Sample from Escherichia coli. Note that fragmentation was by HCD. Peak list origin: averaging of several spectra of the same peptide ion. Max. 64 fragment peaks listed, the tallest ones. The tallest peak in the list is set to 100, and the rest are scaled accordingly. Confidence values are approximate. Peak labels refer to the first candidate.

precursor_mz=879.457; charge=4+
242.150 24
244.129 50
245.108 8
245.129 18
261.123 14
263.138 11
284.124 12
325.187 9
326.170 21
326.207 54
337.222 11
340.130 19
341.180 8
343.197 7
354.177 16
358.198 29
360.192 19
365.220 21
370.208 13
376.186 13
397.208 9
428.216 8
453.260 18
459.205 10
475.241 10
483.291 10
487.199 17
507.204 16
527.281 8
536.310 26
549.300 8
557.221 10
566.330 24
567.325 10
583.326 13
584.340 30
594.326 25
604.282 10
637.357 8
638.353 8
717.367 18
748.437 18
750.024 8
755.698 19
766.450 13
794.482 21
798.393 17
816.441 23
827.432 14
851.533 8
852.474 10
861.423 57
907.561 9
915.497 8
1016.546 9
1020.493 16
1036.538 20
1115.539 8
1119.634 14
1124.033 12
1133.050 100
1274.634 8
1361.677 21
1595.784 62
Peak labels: y3 +NWR at 475.241; y4 +E at 604.282; y5 +L at 717.367; y6 +V at 816.441; y7 +V at 915.497; y8 +T at 1016.546; y10 +EE at 1274.634; y11 +S at 1361.677; y13 +PH at 1595.784; y13(2+) at 798.393; y17(2+) at 1020.493; y19(2+) +PQ at 1133.050; y19(3+) at 755.698; b2 +IQ at 242.150; b3 +Q at 370.208; b4 +L at 483.291; b5 +T at 584.340; b7 +PI at 794.482; b8 +L at 907.561; y19-H2O(2+) at 1124.033; b5-H2O at 566.330; b10-H2O at 1119.634; internal QLT-H2O at 325.187; internal QLT at 343.197; internal EETV at 459.205; internal PQSDE at 557.221; b5-H2O+i at 567.325
Suggested sequence: IQQLTPILETLPQSDELPHSEETVVLENWR, 0.99
Elemental formula: C156H248N40O52
Explained intensity: 45%
Backbone bonds with an ion: 17 of 29